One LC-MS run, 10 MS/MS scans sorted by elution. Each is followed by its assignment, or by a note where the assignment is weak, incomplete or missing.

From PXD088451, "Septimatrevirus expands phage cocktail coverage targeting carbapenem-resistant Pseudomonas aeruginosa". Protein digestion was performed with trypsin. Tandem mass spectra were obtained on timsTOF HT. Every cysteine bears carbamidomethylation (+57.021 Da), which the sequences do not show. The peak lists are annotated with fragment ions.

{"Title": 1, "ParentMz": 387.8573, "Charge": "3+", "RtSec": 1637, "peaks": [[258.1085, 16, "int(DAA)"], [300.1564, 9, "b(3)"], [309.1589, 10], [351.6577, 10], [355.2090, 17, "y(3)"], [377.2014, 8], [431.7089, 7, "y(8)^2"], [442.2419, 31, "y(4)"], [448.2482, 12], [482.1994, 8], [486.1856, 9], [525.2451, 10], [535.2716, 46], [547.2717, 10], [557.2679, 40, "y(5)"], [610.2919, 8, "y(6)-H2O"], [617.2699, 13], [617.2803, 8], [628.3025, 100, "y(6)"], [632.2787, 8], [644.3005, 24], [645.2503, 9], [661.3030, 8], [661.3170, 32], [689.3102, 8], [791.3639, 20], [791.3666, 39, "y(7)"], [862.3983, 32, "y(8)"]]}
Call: IDAAYADSHAK
Confidence: 99%

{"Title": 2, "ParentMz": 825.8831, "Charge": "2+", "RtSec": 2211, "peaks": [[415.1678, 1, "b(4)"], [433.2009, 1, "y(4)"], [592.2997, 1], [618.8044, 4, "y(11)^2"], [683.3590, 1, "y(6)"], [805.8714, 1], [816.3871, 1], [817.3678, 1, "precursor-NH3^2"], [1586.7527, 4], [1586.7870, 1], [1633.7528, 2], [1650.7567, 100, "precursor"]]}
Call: [-17.0265]-QGVM[+15.9949]PAQQEHLGNDK
Confidence: 60%

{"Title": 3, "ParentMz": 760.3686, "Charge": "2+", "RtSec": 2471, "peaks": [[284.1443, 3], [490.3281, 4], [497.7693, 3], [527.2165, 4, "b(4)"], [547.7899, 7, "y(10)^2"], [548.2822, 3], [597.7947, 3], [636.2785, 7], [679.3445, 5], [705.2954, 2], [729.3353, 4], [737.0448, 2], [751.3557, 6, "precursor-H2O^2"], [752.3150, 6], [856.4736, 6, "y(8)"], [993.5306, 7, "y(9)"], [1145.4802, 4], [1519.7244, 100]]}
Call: YFDTHSSGHLISR
Confidence: 90%

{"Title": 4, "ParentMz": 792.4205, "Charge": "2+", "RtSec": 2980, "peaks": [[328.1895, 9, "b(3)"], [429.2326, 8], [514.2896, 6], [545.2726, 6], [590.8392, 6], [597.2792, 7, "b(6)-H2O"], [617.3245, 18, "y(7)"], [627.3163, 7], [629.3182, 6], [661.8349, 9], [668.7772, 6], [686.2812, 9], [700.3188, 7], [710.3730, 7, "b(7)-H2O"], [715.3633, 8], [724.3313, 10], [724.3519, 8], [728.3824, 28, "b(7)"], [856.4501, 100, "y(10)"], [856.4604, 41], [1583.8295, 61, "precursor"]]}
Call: LVDGETLPAAASSGAPK
Confidence: 60%

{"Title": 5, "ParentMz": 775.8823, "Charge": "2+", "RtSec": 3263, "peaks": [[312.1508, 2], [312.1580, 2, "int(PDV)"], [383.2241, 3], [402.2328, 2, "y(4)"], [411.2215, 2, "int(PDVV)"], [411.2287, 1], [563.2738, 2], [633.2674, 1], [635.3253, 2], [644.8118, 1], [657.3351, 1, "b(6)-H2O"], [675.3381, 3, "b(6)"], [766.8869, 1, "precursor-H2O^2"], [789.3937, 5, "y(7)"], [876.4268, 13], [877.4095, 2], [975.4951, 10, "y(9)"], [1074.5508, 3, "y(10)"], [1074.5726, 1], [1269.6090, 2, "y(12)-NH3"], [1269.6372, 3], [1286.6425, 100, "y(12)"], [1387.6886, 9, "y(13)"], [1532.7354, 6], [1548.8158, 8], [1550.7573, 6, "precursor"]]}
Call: YTPDVVSNICGTPK
Confidence: 99%

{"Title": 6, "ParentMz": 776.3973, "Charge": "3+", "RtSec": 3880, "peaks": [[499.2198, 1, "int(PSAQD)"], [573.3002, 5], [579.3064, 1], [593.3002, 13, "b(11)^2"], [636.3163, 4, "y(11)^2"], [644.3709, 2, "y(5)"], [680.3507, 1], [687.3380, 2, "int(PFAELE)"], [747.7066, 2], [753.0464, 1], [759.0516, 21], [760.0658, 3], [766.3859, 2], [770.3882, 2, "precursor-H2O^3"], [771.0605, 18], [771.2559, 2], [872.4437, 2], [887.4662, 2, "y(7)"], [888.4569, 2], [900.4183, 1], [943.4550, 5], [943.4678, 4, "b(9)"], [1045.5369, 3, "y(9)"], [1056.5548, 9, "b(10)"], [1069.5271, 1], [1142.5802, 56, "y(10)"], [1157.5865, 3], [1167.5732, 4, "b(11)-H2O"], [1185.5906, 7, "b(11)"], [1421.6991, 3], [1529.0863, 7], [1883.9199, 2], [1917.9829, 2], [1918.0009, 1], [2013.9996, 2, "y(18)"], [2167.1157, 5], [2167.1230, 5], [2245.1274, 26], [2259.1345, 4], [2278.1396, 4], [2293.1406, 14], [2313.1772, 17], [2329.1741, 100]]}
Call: ANQGKPFAELEPSAQDDILQR
Confidence: 90%

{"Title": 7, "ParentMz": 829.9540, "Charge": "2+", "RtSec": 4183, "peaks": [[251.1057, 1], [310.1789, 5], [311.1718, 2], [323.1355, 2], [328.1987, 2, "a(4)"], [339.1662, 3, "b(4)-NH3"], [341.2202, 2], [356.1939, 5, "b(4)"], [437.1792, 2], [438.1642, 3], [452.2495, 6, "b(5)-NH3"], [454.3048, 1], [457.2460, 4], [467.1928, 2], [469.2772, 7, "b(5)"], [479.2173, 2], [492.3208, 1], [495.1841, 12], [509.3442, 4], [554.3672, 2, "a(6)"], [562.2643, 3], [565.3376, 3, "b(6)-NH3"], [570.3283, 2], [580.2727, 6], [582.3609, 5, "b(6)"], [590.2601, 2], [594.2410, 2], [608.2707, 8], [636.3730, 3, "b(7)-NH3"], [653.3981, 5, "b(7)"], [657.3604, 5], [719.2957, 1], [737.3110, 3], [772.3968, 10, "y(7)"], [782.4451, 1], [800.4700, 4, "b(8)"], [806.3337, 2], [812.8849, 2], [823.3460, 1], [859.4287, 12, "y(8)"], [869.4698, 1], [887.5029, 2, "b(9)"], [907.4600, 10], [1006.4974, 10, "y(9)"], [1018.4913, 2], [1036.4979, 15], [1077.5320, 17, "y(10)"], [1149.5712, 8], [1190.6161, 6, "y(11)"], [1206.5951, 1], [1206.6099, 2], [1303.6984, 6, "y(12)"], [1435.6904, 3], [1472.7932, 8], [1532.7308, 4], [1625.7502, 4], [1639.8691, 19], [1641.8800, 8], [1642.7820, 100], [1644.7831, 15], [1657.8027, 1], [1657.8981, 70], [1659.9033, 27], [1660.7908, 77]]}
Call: QAGVLIAFSPEQTAAR
Confidence: 90%
Further peaks fit a co-eluting peptide: QPNDGIESYSLFYK, 2+, precursor 830.90. Ions: y(2) 310.1789 | y(3) 457.2460 | y(4) 570.3283 | y(5) 657.3604 | y(7) 907.4600 | y(8) 1036.4979 | y(10) 1206.6099 | y(13) 1532.7308

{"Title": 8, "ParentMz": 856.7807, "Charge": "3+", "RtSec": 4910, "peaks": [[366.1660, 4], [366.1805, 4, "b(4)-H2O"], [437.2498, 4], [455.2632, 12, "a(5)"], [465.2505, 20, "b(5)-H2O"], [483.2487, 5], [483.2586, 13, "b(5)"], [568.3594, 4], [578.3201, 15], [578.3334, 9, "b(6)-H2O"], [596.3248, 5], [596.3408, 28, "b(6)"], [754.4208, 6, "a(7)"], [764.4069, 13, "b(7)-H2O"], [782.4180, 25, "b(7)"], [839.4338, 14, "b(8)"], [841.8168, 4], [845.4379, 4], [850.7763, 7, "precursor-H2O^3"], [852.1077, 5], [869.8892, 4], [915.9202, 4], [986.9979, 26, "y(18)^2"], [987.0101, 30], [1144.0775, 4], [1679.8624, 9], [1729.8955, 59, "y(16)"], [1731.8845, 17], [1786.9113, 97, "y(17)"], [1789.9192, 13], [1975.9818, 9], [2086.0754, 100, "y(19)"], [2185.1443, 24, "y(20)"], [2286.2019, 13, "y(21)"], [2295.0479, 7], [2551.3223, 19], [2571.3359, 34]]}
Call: GPQTVLWGPGASAGTILFEREPER
Confidence: 90%

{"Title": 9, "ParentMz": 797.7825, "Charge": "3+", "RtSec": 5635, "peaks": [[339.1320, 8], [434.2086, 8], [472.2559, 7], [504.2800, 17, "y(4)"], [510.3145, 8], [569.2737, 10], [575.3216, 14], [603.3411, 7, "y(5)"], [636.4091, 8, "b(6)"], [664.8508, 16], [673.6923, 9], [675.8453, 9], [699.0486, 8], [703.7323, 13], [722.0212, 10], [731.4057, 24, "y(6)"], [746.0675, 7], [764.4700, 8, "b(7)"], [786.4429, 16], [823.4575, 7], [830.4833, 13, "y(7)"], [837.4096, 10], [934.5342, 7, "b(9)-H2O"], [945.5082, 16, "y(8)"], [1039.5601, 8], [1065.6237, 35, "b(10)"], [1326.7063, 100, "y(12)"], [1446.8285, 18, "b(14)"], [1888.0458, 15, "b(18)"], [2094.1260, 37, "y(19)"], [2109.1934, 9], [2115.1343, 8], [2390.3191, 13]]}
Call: ALLPQLQSTLPGNLDVQVLTDR
Confidence: 90%

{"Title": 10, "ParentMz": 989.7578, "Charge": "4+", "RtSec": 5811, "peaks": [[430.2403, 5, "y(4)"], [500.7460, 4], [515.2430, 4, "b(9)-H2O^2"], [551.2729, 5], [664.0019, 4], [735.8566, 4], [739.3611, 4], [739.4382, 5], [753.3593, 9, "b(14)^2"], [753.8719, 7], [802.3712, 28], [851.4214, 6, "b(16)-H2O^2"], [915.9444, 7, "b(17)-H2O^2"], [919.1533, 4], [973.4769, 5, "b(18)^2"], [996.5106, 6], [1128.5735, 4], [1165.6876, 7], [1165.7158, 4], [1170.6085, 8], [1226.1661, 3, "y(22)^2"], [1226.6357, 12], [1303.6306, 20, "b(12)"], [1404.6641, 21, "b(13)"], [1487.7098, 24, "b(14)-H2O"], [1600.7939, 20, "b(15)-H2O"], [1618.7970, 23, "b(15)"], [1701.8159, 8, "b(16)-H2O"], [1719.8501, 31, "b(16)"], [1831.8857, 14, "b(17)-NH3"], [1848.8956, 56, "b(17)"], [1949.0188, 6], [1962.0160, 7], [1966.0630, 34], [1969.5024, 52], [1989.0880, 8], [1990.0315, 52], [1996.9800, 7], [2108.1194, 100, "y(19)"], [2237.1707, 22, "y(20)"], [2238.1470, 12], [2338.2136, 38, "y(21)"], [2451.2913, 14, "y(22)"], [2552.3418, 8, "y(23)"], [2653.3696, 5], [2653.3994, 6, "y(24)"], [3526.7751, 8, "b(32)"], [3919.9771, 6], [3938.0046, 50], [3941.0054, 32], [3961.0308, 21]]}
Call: RPWYNAATSAGQTTLTEPYMEPAIHELVLTIASPAR
Confidence: 60%